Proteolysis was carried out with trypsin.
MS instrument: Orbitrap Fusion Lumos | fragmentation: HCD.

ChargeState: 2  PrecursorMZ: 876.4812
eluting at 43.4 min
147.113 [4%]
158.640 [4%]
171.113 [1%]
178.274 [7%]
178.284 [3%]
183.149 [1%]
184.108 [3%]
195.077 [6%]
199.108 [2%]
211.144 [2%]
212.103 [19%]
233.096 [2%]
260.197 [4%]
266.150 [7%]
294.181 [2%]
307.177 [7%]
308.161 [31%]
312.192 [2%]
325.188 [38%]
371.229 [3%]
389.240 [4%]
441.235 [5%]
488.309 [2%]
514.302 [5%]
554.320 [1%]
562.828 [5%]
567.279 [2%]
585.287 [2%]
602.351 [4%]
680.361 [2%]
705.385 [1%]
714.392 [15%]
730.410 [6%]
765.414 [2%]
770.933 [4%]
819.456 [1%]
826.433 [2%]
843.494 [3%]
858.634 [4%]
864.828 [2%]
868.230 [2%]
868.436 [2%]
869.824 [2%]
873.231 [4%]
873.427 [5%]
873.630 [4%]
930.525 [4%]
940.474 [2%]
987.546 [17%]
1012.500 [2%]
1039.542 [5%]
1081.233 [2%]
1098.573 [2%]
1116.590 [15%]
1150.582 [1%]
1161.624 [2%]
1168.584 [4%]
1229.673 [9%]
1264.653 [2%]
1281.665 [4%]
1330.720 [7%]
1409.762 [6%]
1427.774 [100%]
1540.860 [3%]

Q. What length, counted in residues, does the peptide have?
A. A total of 16 residues.

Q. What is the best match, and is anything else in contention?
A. NPLPTLEGSIQNVELK, 0.99

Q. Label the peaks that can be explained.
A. 147.113 y1, 171.113 int PT-28, 183.149 int PL-28, 184.108 a2, 195.077 b2-17, 199.108 int PT, 211.144 int PL, 212.103 b2, 260.197 y2, 294.181 int LPT-18, 307.177 b3-18, 308.161 b3-17, 312.192 int LPT, 325.188 b3, 371.229 y3-18, 389.240 y3, 441.235 int PTLE, 488.309 y4, 585.287 int PTLEGS, 602.351 y5, 705.385 y13-18^2, 714.392 y13^2, 730.410 y6, 765.414 b7, 770.933 y14^2, 819.456 y15^2, 843.494 y7, 930.525 y8, 987.546 y9, 1098.573 y10-18, 1116.590 y10, 1229.673 y11, 1264.653 b12, 1330.720 y12, 1409.762 y13-18, 1427.774 y13, 1540.860 y14

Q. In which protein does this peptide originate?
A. Intermembrane lipid transfer protein VPS13B (VPS13B, Q7Z7G8, Homo sapiens), residues 844 to 859; it is shared, with other genes numbering 1.

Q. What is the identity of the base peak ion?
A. m/z 1427.774 is y13: the last 13 residues (PTLEGSIQNVELK), charge 1+.

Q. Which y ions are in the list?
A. y1, y2, y3, y4, y5, y6, y7, y8, y9, y10, y11, y12, y13, y14 and y15.